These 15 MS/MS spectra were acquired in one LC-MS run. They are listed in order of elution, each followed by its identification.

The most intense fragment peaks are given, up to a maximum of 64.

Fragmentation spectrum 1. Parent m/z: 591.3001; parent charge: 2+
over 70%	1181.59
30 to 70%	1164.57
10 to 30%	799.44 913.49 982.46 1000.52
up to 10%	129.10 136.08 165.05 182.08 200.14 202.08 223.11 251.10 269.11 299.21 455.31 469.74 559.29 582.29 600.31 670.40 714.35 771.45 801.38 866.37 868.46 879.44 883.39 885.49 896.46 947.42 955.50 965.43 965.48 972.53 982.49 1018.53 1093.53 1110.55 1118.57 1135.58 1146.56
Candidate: AKVRSQENSY
Confidence: 0.99
Precursor neutral mass: 1180.586 Da
What each peak is:
- imm. Y, 136.08
- y1, 182.08
- b2, 200.14
- internal-NS, 202.08
- y2-18, 251.10
- y2, 269.11
- b3, 299.21
- b4, 455.31
- p-18^2, 582.29
- b6, 670.40
- a7, 771.45
- b7, 799.44
- y7-17, 866.37
- y7, 883.39
- a8, 885.49
- b8-17, 896.46
- b8, 913.49
- y8-17, 965.43
- a9, 972.53
- y8, 982.46
- b9, 1000.52
- y9-17, 1093.53
- y9, 1110.55
- p, 1181.59

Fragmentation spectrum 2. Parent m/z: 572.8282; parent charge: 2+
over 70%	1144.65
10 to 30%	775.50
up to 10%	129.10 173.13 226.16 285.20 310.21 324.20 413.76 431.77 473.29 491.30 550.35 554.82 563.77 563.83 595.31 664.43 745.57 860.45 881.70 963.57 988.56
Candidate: RKPPAPKSTY
Confidence: 0.99
Precursor neutral mass: 1143.642 Da
What each peak is:
- b2, 285.20
- b6^2, 324.20
- b8^2, 431.77
- b9-18^2, 473.29
- internal-PPAPK, 491.30
- b5, 550.35
- p-18^2, 563.83
- y5, 595.31
- b7, 775.50
- y8, 860.45
- b9, 963.57
- p, 1144.65

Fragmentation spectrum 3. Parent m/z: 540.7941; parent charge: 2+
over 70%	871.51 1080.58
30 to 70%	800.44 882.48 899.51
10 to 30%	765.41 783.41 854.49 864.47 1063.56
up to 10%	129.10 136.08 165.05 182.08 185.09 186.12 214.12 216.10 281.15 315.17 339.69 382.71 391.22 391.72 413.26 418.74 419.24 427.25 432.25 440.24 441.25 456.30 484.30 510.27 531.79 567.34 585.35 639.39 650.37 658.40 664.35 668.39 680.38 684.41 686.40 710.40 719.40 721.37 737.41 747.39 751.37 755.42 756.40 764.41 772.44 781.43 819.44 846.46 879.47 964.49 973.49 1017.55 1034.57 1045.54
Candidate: RKQATTNVY
Confidence: 0.99
Precursor neutral mass: 1079.574 Da
What each peak is:
- imm. Y, 136.08
- y1, 182.08
- y2, 281.15
- internal-TNV, 315.17
- b7-18^2, 391.72
- b3, 413.26
- b8-18^2, 441.25
- a4, 456.30
- b4, 484.30
- p-18^2, 531.79
- b5-18, 567.34
- b5, 585.35
- a6, 658.40
- b6-18, 668.39
- b6, 686.40
- a7, 772.44
- b7-17, 783.41
- b7, 800.44
- a8, 871.51
- b8-17, 882.48
- b8, 899.51
- p, 1080.58

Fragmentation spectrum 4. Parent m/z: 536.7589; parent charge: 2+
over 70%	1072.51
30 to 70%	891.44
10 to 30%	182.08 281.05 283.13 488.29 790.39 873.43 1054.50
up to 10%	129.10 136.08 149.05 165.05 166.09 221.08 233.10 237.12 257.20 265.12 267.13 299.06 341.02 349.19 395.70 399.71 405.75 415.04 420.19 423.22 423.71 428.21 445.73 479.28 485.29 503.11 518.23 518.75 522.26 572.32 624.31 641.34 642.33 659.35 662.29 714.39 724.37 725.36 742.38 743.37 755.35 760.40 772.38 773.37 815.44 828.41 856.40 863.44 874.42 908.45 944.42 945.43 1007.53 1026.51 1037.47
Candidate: KKNNSSMTY
Confidence: 0.99
Precursor neutral mass: 1071.503 Da
What each peak is:
- imm. Y, 136.08
- y1, 182.08
- b2, 257.20
- y2-18, 265.12
- y2, 283.13
- b7^2, 395.70
- b4, 485.29
- b5, 572.32
- b6-18, 641.34
- b6-17, 642.33
- b6, 659.35
- b7-18, 772.38
- b7-17, 773.37
- b7, 790.39
- a8, 863.44
- b8-18, 873.43
- b8-17, 874.42
- b8, 891.44
- y8, 944.42
- p, 1072.51

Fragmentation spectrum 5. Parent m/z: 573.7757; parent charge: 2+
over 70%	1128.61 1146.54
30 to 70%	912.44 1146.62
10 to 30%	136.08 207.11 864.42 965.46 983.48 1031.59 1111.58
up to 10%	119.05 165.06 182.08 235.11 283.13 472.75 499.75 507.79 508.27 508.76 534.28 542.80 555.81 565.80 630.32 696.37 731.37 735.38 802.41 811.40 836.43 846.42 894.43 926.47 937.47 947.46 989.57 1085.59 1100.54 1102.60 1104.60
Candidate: YATDRKETY
Confidence: 0.99
Precursor neutral mass: 1145.537 Da
What each peak is:
- imm. Y, 136.08
- y1, 182.08
- a2, 207.11
- b2, 235.11
- y2, 283.13
- y5, 696.37
- b6, 735.38
- y6, 811.40
- a7, 836.43
- b7-18, 846.42
- b7, 864.42
- y7-18, 894.43
- y7, 912.44
- a8, 937.47
- b8-18, 947.46
- b8, 965.46
- y8, 983.48
- p, 1146.54

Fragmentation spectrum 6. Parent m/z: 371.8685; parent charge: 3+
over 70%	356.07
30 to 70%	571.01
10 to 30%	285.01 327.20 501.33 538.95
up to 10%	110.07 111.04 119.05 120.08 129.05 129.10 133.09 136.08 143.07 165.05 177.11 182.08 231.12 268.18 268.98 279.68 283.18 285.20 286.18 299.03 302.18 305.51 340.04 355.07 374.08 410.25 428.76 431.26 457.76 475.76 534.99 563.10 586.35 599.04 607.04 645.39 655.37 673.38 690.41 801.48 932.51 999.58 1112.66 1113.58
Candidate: RKPFGSKMY
Confidence: 0.90
Precursor neutral mass: 1112.584 Da
What each peak is:
- imm. F, 120.08
- imm. Y, 136.08
- y1, 182.08
- b2-17, 268.18
- b2, 285.20
- b8-18^2, 457.76
- b5, 586.35
- a6, 645.39
- b6-18, 655.37
- b6, 673.38
- b7, 801.48
- b8, 932.51

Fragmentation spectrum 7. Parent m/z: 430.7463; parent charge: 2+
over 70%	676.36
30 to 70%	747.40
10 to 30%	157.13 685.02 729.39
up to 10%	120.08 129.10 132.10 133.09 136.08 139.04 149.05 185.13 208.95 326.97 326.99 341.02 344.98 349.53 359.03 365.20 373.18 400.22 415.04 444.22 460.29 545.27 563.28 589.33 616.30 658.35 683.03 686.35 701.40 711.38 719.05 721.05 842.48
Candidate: LASERTAL
Confidence: 0.99
Precursor neutral mass: 859.478 Da
What each peak is:
- y1, 132.10
- a2, 157.13
- b2, 185.13
- b7^2, 365.20
- internal-SER, 373.18
- internal-ASER, 444.22
- y4, 460.29
- y5, 589.33
- b6, 658.35
- y6, 676.36
- a7, 701.40
- b7-18, 711.38
- b7, 729.39
- y7, 747.40

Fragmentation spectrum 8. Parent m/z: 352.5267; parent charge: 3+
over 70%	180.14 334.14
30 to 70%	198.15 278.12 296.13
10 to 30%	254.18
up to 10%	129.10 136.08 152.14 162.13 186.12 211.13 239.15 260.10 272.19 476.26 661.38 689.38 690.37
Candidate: GKAFTRVNY
Confidence: 0.90
Precursor neutral mass: 1054.558 Da
What each peak is:
- imm. Y, 136.08
- b2, 186.12
- b3-18, 239.15
- y2-18, 278.12
- y2, 296.13
- b6, 661.38

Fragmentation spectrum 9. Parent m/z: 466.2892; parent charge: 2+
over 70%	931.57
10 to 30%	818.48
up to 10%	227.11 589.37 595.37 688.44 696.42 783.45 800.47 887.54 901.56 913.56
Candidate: SRVLRTSL
Confidence: 0.90
Precursor neutral mass: 930.564 Da
What each peak is:
- b2-17, 227.11
- y5, 589.37
- b5-17, 595.37
- y6, 688.44
- b6-17, 696.42
- b7-17, 783.45
- b7, 800.47
- p, 931.57

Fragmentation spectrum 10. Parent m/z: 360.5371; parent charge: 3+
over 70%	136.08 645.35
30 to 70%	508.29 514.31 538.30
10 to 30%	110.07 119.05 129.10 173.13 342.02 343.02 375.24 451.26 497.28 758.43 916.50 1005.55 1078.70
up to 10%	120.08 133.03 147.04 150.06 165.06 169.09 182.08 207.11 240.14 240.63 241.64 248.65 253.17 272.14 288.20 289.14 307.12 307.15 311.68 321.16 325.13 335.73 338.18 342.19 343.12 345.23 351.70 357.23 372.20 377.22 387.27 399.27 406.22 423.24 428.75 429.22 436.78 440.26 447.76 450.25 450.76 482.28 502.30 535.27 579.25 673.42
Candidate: GQRSISLRY
Confidence: 0.99
Precursor neutral mass: 1078.589 Da
What each peak is:
- imm. Y, 136.08
- y1, 182.08
- y2-17, 321.16
- y2, 338.18
- b3, 342.19
- internal-RSI, 357.23
- internal-QRS, 372.20
- b4, 429.22
- y7^2, 447.76
- y3, 451.26
- y4, 538.30
- y8-17, 1005.55

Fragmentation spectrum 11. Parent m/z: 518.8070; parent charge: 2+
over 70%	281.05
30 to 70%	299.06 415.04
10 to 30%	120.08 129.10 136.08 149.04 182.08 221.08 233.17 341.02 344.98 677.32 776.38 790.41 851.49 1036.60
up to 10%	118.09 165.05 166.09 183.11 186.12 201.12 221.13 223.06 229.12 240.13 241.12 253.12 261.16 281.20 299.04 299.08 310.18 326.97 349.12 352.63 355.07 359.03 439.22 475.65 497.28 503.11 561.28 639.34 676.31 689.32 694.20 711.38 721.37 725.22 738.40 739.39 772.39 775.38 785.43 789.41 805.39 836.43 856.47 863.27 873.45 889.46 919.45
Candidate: GKLVSLEKY
Confidence: 0.90
Precursor neutral mass: 1035.599 Da
What each peak is:
- imm. Y, 136.08
- y1, 182.08
- b2, 186.12
- b3-18, 281.20
- y2, 310.18
- y3, 439.22
- y5, 639.34
- y6, 738.40
- y7, 851.49
- p, 1036.60

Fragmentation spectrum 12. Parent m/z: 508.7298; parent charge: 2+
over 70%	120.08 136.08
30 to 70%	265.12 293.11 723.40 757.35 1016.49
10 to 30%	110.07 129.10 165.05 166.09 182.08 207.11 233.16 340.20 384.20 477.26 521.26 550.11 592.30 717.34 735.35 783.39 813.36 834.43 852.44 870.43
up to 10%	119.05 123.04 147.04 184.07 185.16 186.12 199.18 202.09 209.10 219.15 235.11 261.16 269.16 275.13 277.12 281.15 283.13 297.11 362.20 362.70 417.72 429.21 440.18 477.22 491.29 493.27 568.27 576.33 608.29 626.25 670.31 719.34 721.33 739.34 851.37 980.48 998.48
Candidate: GKMGYANEF
Confidence: 0.85
Precursor neutral mass: 1015.445 Da
What each peak is:
- imm. F, 120.08
- imm. Y, 136.08
- y1, 166.09
- b2, 186.12
- y2-18, 277.12
- b6, 608.29
- y5-17, 626.25
- b8, 851.37
Probable second peptide in the scan: YEFVHHAL, 2+, precursor 508.25. Ions: b2 293.11, y3 340.20, b3 440.18, y4 477.26, y5 576.33, y6 723.40, b6 813.36, y7 852.44

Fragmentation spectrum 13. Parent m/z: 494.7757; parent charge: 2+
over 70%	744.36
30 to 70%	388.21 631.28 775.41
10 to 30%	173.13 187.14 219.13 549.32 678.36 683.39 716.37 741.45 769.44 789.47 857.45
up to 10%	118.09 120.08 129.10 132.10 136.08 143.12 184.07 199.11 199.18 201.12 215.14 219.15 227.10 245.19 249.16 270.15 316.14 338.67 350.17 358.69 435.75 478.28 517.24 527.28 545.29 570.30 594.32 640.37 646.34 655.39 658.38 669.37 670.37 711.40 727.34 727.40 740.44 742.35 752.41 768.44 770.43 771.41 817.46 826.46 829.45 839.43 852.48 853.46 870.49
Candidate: DRLQGLSSL
Confidence: 0.90
Precursor neutral mass: 987.537 Da
What each peak is:
- y1, 132.10
- y2-18, 201.12
- y2, 219.13
- b5, 570.30
- a6, 655.39
- b6, 683.39
- b7-18, 752.41
- a8, 829.45
- b8-18, 839.43
- b8, 857.45

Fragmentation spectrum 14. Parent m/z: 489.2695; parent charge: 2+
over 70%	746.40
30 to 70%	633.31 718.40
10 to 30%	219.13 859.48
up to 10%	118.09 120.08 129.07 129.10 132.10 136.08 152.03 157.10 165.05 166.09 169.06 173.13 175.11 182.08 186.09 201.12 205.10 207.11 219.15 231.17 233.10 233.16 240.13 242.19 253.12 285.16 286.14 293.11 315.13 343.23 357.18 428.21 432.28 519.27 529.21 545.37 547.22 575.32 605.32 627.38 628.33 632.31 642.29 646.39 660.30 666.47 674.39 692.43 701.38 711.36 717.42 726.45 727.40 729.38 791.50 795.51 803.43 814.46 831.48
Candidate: KLDAFVEGV
Confidence: 0.90
Precursor neutral mass: 976.524 Da
What each peak is:
- y1, 118.09
- imm. F, 120.08
- y2-18, 157.10
- y2, 175.11
- b2, 242.19
- y3-18, 286.14
- b5, 575.32
- a6, 646.39
- b6, 674.39
- b7, 803.43
Probable second peptide in the scan: GQVFLKTAL, 2+, precursor 488.80. Ions: y1 132.10, b2 186.09, b3 285.16, y4 432.28, y5 545.37, y6 692.43, y7 791.50

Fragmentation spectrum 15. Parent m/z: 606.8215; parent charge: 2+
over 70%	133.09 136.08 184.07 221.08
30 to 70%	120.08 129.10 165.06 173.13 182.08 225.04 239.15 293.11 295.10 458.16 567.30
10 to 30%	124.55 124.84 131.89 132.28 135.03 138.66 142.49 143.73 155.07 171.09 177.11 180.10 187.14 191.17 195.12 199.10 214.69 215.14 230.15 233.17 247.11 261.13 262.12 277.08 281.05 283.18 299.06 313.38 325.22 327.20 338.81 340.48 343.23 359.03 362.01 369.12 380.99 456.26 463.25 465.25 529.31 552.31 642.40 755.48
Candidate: TKLWIIM[Oxidation]EY
Confidence: 0.99
Precursor neutral mass: 1211.628 Da
What each peak is:
- imm. Y, 136.08
- y1, 182.08
- b2, 230.15
- y2-18, 293.11
- b3-18, 325.22
- b3, 343.23
- y3, 458.16
- b4, 529.31
- b5, 642.40
- b6, 755.48

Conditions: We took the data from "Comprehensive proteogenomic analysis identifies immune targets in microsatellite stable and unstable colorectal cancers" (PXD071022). Sample organism: Homo sapiens. Recorded for this sample: material: primary tumor tissue (colon); clinical group: colorectal adenocarcinoma; extract: HLA class I peptides (W6/32 immunoprecipitation). Which protease was used? None; the peptides were measured undigested. Instrument of acquisition: Orbitrap Ascend.